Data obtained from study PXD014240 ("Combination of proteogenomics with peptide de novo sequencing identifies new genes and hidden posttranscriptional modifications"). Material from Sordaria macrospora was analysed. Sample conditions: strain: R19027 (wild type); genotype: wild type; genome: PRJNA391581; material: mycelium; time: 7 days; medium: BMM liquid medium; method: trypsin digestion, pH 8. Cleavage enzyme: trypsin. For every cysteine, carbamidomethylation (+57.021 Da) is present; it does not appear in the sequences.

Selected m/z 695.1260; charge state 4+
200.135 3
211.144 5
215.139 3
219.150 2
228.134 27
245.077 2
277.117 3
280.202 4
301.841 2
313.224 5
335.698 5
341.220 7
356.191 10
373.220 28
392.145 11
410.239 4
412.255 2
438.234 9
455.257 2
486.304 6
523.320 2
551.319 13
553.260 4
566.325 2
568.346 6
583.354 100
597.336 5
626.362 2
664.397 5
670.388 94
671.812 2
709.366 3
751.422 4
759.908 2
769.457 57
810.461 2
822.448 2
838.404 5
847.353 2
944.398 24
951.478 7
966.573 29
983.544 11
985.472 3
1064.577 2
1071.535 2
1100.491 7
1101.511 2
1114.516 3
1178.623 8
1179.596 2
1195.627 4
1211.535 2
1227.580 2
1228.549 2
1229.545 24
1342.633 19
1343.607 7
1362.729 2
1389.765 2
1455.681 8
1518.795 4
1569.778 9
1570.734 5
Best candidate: GVALNLIERPPASAEFEDVVSPLPTR, probability 99%
PTMs: none | Formula: C124H201N33O39 | Mass error: -0.4 ppm | Share of listed intensity explained: 70% | Cleavages seen: 13 of 25 | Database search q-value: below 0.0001 | Protein match: Protein SSH4 (SMACR_08383, A0A8S8ZRV3) | Organism: Sordaria macrospora | Order taken from the database: G1-A3, I7-E8, P10-E15, F16-E17, D18-V19, P24-R26
Fragment ions:
- 373.220: y_3
- 486.304: y_4
- 583.354: y_5
- 670.388: y_6
- 335.698: y_6++
- 769.457: y_7
- 983.544: y_9
- 228.134: b_3
- 341.220: b_4
- 455.257: b_5
- 568.346: b_6
- 810.461: b_8
- 966.573: b_9
- 759.908: b_15++
- 356.191: y_3-NH3
- 566.325: y_5-NH3
- 438.234: b_5-NH3
- 551.319: b_6-NH3
- 664.397: b_7-NH3
- 313.224: a_4
- 211.144: internal-PL
- 245.077: internal-ED
- 277.117: internal-EF
- 392.145: internal-FED
- 412.255: internal-ALNL
- 553.260: internal-PPASAE